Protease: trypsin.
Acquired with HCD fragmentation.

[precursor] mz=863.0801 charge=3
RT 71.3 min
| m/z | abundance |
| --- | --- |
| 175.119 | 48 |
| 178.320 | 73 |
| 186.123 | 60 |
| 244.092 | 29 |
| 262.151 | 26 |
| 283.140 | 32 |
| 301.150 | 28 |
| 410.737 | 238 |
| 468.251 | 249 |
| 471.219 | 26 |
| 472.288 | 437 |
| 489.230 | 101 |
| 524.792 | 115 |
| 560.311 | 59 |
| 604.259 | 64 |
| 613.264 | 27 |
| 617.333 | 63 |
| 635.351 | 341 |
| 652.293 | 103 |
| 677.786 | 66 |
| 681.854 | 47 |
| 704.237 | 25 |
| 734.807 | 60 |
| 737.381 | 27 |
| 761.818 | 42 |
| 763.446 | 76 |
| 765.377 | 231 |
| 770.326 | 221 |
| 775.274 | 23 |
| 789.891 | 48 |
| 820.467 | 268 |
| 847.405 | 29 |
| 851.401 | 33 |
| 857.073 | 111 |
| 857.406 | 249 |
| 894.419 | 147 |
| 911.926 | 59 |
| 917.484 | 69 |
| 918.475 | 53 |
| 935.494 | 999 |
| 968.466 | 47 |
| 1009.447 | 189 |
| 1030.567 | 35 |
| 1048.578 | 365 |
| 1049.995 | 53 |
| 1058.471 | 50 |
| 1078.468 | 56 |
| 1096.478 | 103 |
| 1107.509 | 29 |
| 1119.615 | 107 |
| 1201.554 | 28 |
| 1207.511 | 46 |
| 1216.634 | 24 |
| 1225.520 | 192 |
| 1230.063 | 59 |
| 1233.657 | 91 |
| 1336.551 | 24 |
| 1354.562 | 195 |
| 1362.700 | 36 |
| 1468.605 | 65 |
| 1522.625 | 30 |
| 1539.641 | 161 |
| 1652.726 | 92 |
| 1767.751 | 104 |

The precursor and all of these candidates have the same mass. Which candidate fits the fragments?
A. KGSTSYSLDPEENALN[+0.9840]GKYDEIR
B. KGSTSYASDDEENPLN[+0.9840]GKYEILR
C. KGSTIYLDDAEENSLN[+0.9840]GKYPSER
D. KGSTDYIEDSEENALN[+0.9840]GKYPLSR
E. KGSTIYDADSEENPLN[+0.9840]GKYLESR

Which one? D, KGSTDYIEDSEENALN[+0.9840]GKYPLSR.

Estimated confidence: confident
Interpreted peaks: y1 at 175.119, b2 at 186.123, internal EN at 244.092, y2 at 262.151, internal N[+0.9840]GK at 301.150, y7^2 at 410.737, y8^2 at 468.251, b5-H2O at 471.219, y4 at 472.288, b5 at 489.230, y9^2 at 524.792, y10^2 at 560.311, b11-H2O^2 at 604.259, b11^2 at 613.264, y11^2 at 617.333, y5 at 635.351, b6 at 652.293, b12^2 at 677.786, y12^2 at 681.854, b13^2 at 734.807, a7 at 737.381, b14-NH3^2 at 761.818, y6 at 763.446, b7 at 765.377, b14^2 at 770.326, y14^2 at 789.891, y7 at 820.467, y15^2 at 847.405, parent-H2O^3 at 857.073, parent-NH3^3 at 857.406, b8 at 894.419, y16^2 at 911.926, y8-H2O at 917.484, y8-NH3 at 918.475, y8 at 935.494, y17^2 at 968.466, b9 at 1009.447, y9-H2O at 1030.567, y9 at 1048.578, y18^2 at 1049.995, b19^2 at 1058.471, b10-H2O at 1078.468, b10 at 1096.478, y19^2 at 1107.509, y10 at 1119.615, y21^2 at 1201.554, b11-H2O at 1207.511, y11-NH3 at 1216.634, b11 at 1225.520, y22^2 at 1230.063, y11 at 1233.657, b12-H2O at 1336.551, b12 at 1354.562, y12 at 1362.700, b13 at 1468.605, b14-NH3 at 1522.625, b14 at 1539.641, b15 at 1652.726, b16 at 1767.751